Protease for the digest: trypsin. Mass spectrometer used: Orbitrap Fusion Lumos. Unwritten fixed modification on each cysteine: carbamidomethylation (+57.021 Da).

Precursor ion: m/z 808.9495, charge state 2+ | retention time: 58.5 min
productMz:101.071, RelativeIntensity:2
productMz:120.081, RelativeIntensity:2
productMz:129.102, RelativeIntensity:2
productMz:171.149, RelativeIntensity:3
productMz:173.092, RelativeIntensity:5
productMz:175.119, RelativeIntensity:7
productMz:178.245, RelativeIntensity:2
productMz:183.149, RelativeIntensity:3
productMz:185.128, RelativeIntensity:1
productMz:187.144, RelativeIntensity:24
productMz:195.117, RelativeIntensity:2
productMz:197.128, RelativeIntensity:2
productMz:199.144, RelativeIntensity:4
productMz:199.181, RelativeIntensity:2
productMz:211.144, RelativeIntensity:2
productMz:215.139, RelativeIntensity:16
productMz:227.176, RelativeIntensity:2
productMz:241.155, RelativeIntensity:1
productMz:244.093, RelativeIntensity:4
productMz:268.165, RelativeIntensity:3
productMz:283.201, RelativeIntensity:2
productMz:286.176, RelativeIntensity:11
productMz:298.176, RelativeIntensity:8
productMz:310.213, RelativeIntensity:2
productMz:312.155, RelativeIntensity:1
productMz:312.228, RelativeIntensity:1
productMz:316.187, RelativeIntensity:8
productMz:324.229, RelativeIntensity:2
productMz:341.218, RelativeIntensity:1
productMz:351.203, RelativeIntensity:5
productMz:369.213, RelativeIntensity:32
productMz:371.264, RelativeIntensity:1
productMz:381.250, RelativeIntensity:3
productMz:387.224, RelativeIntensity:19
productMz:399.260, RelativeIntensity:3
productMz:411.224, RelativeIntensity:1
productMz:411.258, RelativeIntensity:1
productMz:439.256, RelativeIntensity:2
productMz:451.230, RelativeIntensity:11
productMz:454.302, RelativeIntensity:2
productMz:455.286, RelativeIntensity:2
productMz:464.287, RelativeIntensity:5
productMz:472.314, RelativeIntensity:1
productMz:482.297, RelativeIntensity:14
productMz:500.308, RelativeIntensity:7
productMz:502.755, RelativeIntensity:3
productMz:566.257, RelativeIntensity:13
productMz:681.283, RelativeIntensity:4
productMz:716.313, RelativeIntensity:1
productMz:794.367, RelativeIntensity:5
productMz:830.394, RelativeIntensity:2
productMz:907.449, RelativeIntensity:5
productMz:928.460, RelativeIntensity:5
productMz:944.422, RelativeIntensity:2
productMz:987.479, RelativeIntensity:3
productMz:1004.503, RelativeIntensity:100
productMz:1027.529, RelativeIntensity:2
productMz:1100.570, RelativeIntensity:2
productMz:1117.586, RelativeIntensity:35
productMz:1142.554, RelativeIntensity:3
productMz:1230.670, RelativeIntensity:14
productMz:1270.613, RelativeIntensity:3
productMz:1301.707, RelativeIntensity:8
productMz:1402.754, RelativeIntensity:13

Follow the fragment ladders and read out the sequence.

The neutral mass of the precursor (m/z 808.9495, 2+) is 1615.884 Da.

From a start of water plus a proton (19.018), the y ions read from the C-terminal end:
y1 175.119: +156.101 = R
y3 451.230: +276.111 = possibly E + F (order not shown)
y4 566.257: +115.027 = D
y5 681.283: +115.026 = D
y6 794.367: +113.084 = L/I
y7 907.449: +113.082 = L/I
y8 1004.503: +97.054 = P
y9 1117.586: +113.083 = L/I
y10 1230.670: +113.084 = L/I
y11 1301.707: +71.037 = A
y12 1402.754: +101.047 = T
Delta (MH+ - last y): 214.14 = possibly L/I + T (order not shown)

From a start of one proton (1.007), the b ions read from the N-terminal end:
b2 215.139: +214.132 = possibly L/I + T (order not shown)
b3 316.187: +101.048 = T
b4 387.224: +71.037 = A
b5 500.308: +113.084 = L/I

Sequence with mass gaps: [214.132]TALLPLLDD[276.111]R. Any L could be I.

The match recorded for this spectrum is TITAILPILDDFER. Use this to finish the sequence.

214.132 = TI (calculated 214.132)
276.111 = FE (calculated 276.111)
The peptide's calculated mass is 1615.882 Da.

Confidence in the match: 0.99
Interpreted peaks: y1 (175.12); y3 (451.23); y4 (566.26); y5 (681.28); y6 (794.37); y7 (907.45); y8 (1004.50); y8^2 (502.76); y9 (1117.59); y10 (1230.67); y11 (1301.71); y12 (1402.75); b2 (215.14); b3 (316.19); b4 (387.22); b5 (500.31); y8-NH3 (987.48); y9-NH3 (1100.57); b2-H2O (197.13); b3-H2O (298.18); b4-H2O (369.21); b5-H2O (482.30); a2 (187.14); a5 (472.31); internal-TA (173.09); internal-LP-CO (183.15); internal-AI (185.13); internal-IL-CO (199.18); internal-LP (211.14); internal-IL (227.18); internal-ITA-H2O (268.17); internal-ITA (286.18); internal-ILP (324.23); internal-ITAI (399.26); internal-PILD (439.26); immonium F (120.08)